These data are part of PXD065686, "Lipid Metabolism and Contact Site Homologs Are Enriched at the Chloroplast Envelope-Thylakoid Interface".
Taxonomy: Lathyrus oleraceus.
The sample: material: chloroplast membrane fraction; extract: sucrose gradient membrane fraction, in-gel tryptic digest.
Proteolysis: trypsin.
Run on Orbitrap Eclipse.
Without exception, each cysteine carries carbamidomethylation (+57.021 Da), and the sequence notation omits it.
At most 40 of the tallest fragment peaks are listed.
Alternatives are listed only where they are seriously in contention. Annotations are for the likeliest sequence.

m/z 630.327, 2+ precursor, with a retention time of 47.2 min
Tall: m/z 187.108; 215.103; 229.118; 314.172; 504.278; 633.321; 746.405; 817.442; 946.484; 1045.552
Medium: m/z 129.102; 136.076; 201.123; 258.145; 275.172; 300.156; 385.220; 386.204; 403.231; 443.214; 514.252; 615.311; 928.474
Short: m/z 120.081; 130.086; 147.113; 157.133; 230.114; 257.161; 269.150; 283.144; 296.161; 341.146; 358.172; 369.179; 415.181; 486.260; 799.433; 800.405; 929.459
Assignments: a2 187.11; y7 817.44; y8 946.48; b2 215.10; y5 633.32; y6 746.41; y4 504.28; VE internal 229.12; y9 1045.55; b3 314.17; VE-CO internal 201.12; VEA internal 300.16; b4 443.21; y8-H2O 928.47; b5 514.25; y5-H2O 615.31; y2 275.17; y3-NH3 386.20; y2-NH3 258.15; y3 403.23; y3-H2O 385.22; y1-H2O 129.10; y2-H2O 257.16; y1 147.11; a5 486.26; TQQ internal 358.17; y8-NH3 929.46; TQ internal 230.11; y7-H2O 799.43; b3-H2O 296.16; y1-NH3 130.09
Ranked matches:
  DVVEAIETQQK 0.99
Elemental formula: C53H90N14O21
Monoisotopic mass: 1258.6405 Da
Explained intensity: 94%
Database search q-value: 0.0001
Protein match: ATP synthase 24 kDa subunit, mitochondrial (KIW84_071369, A0A9D4VI41)
Measured neutral mass: 1258.639 Da